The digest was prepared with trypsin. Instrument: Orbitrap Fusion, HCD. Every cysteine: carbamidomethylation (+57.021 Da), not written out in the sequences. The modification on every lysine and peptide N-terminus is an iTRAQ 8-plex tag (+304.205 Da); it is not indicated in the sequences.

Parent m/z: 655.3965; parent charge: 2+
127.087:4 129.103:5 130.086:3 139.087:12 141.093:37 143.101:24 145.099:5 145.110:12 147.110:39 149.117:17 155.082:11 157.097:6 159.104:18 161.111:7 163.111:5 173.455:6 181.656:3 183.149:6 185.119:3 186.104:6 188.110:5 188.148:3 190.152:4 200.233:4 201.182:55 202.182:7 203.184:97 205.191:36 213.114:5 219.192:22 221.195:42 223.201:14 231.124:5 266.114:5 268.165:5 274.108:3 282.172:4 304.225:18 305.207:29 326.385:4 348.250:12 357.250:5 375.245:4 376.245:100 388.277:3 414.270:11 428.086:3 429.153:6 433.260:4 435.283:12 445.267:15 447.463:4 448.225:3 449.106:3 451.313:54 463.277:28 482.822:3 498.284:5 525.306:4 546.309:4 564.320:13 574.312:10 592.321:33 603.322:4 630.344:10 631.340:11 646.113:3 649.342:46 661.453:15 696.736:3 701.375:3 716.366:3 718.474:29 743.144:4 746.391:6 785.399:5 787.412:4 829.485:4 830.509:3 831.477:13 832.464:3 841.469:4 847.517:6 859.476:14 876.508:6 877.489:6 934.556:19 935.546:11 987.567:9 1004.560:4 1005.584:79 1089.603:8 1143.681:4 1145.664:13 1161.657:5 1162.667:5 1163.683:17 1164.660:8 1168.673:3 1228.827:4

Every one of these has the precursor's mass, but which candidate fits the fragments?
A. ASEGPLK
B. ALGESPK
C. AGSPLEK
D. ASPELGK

A, i.e. ASEGPLK. Looking at matched b and y ions, we get 11 for A, 4 for B, 4 for C and 6 for D.

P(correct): 99%
Fragment matches:
- int(GPL), 268.17
- a1, 348.25
- b1, 376.25
- a2, 435.28
- b2-H2O, 445.27
- y1, 451.31
- b2, 463.28
- a3, 564.32
- b3-H2O, 574.31
- b3, 592.32
- b4-H2O, 631.34
- b4, 649.34
- y3, 661.45
- y4, 718.47
- b5, 746.39
- a6, 831.48
- b6-H2O, 841.47
- y5, 847.52
- b6, 859.48
- y6, 934.56